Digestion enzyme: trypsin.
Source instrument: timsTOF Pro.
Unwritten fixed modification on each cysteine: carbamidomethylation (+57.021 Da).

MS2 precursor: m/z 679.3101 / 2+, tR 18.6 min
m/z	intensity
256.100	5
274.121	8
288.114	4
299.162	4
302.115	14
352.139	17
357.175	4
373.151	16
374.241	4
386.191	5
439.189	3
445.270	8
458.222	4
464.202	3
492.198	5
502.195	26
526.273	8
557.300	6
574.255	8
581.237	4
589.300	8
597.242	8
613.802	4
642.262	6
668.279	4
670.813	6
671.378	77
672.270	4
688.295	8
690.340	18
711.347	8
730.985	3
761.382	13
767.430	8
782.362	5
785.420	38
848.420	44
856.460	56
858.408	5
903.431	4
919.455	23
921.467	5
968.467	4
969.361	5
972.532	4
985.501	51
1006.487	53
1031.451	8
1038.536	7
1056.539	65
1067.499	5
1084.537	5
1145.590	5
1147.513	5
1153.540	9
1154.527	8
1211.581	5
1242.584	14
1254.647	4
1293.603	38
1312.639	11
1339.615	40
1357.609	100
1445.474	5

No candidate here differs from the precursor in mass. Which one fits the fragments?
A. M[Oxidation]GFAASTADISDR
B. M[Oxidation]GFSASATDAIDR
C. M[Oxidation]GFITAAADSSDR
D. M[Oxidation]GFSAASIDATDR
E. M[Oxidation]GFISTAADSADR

Chosen: B (M[Oxidation]GFSASATDAIDR). Matched ions (b and y): 4 for A, 10 for B, 4 for C, 8 for D and 3 for E.

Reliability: 0.99
Labelled peaks:
m/z 589.300: y5
m/z 690.340: y6
m/z 761.382: y7
m/z 848.420: y8
m/z 919.455: y9
m/z 1006.487: y10
m/z 1153.540: y11
m/z 352.139: b3
m/z 597.242: b6
m/z 668.279: b7
m/z 492.198: b5-H2O
m/z 1357.609: precursor